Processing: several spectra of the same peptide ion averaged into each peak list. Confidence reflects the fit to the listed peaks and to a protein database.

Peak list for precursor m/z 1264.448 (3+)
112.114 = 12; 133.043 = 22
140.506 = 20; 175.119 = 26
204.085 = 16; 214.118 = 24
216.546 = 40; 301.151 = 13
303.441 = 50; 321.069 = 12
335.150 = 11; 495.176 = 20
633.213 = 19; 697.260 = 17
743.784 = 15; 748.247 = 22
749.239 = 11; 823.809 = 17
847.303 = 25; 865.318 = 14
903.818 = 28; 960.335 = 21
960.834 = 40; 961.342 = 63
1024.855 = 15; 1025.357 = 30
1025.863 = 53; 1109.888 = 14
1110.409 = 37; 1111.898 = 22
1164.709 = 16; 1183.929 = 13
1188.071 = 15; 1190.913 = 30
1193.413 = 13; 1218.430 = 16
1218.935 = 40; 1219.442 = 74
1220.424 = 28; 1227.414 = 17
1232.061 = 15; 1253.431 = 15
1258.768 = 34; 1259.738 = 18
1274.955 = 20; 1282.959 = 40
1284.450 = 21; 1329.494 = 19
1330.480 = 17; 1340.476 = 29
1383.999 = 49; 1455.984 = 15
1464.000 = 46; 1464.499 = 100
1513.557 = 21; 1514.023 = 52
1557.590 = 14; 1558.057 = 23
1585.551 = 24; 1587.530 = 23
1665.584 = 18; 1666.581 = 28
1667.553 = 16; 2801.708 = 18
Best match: VN[Deamidated]SC[Carbamidomethyl]C[Carbamidomethyl]GSVC[Carbamidomethyl]SDQGC[Carbamidomethyl]GLEN[Deamidated]C[Carbamidomethyl]C[Carbamidomethyl]RPSC[Carbamidomethyl]C[Carbamidomethyl]QTTC[Carbamidomethyl]C[Carbamidomethyl]R (good, 90%); VN[Deamidated]SC[Carbamidomethyl]C[Carbamidomethyl]GSVC[Carbamidomethyl]SDQGC[Carbamidomethyl]GLENC[Carbamidomethyl]C[Carbamidomethyl]RPSC[Carbamidomethyl]C[Carbamidomethyl]Q[Deamidated]TTC[Carbamidomethyl]C[Carbamidomethyl]R (speculative, 10%)
These differ only in where the modification sits.
Modified residues: deamidation on N2, carbamidomethylation on C4, carbamidomethylation on C5, carbamidomethylation on C9, carbamidomethylation on C14, deamidation on N18, carbamidomethylation on C19, carbamidomethylation on C20, carbamidomethylation on C24, carbamidomethylation on C25, carbamidomethylation on C29 and carbamidomethylation on C30; Molecular formula: C136H223N49O58S10; Theoretical neutral mass: 3790.3214 Da; Matched intensity: 53%; Bond coverage: 15 of 30; Order not fixed by the main ion series: V1-C4, G6-S7, G13-C14, G15-E17, N18-R21, P22-Q26
Assigned peaks for the first candidate:
112.114 = 12 <none>; 133.043 = 22 <Imm-C(cam)>
140.506 = 20 <none>; 175.119 = 26 <y1>
204.085 = 16 <none>; 214.118 = 24 <none>
216.546 = 40 <none>; 301.151 = 13 <none>
303.441 = 50 <none>; 321.069 = 12 <none>
335.150 = 11 <y2>; 495.176 = 20 <y3>
633.213 = 19 <int PSC[Carbamidomethyl]C[Carbamidomethyl]Q>; 697.260 = 17 <y5>
743.784 = 15 <none>; 748.247 = 22 <b7-18>
749.239 = 11 <b7-17>; 823.809 = 17 <none>
847.303 = 25 <b8-18>; 865.318 = 14 <b8>
903.818 = 28 <none>; 960.335 = 21 <none>
960.834 = 40 <y14^2>; 961.342 = 63 <y14^2+i>
1024.855 = 15 <none>; 1025.357 = 30 <b9>
1025.863 = 53 <none>; 1109.888 = 14 <none>
1110.409 = 37 <y17^2>; 1111.898 = 22 <none>
1164.709 = 16 <none>; 1183.929 = 13 <none>
1188.071 = 15 <none>; 1190.913 = 30 <none>
1193.413 = 13 <none>; 1218.430 = 16 <none>
1218.935 = 40 <y19^2>; 1219.442 = 74 <y19^2+i>
1220.424 = 28 <none>; 1227.414 = 17 <b11>
1232.061 = 15 <none>; 1253.431 = 15 <none>
1258.768 = 34 <parent-17^3>; 1259.738 = 18 <none>
1274.955 = 20 <none>; 1282.959 = 40 <y20^2>
1284.450 = 21 <none>; 1329.494 = 19 <y10>
1330.480 = 17 <y10+i>; 1340.476 = 29 <y21^2>
1383.999 = 49 <y22^2>; 1455.984 = 15 <none>
1464.000 = 46 <y23^2>; 1464.499 = 100 <y23^2+i>
1513.557 = 21 <y24^2>; 1514.023 = 52 <none>
1557.590 = 14 <none>; 1558.057 = 23 <none>
1585.551 = 24 <y26^2>; 1587.530 = 23 <none>
1665.584 = 18 <y27^2>; 1666.581 = 28 <none>
1667.553 = 16 <none>; 2801.708 = 18 <none>

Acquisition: Material from Escherichia coli was analysed. Fragmentation type: HCD.